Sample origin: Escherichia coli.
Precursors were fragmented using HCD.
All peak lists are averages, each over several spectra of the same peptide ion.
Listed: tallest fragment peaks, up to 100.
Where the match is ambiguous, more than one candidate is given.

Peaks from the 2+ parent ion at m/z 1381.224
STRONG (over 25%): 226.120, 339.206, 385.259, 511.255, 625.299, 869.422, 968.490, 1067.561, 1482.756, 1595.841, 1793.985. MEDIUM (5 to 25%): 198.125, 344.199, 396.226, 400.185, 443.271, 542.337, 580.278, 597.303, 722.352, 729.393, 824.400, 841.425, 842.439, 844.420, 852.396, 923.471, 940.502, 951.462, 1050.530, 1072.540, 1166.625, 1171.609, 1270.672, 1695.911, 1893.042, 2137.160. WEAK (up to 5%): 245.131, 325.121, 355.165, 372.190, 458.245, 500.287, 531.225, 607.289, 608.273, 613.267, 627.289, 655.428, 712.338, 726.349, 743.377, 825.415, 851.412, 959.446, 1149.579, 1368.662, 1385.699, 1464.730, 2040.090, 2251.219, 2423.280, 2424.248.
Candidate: [Carbamidomethyl]-PAIGDNPFVVVLPDVVIDDASADPLR
ID confidence: confident
PTMs: carbamidomethylation on the N-terminus
Formula: C124H197N31O40
Explained intensity: 91%
Taxon: Escherichia coli
Matched peaks: 1482.76 y14; 385.26 y3; 625.30 b6; 226.12 b2; 1595.84 y15; 1793.99 y17; 339.21 b3; 968.49 b9; 869.42 b8; 1067.56 b10; 511.26 b5; 729.39 y7; 198.13 a2; 844.42 y8; 852.40 b8-NH3; 2137.16 y20; 597.30 a6; 940.50 a9; 400.19 int IGDN; 1270.67 y12; 951.46 b9-NH3; 722.35 b7; 841.43 a8; 1166.63 b11; 1893.04 y18; 396.23 b4; 842.44 a8 isotope; 1072.54 y10; 1171.61 y11; 1050.53 b10-NH3; 443.27 int PFVV; 542.34 int PFVVV; 344.20 int PFV; 959.45 y9; 607.29 b6-H2O; 245.13 int PF; 500.29 y4; 2424.25 y23 isotope; 2423.28 y23; 608.27 b6-NH3; 1385.70 y13; 655.43 int PFVVVL; 851.41 b8-H2O; 458.25 int NPFV; 2251.22 y21; 1464.73 y14-H2O; 1368.66 y13-NH3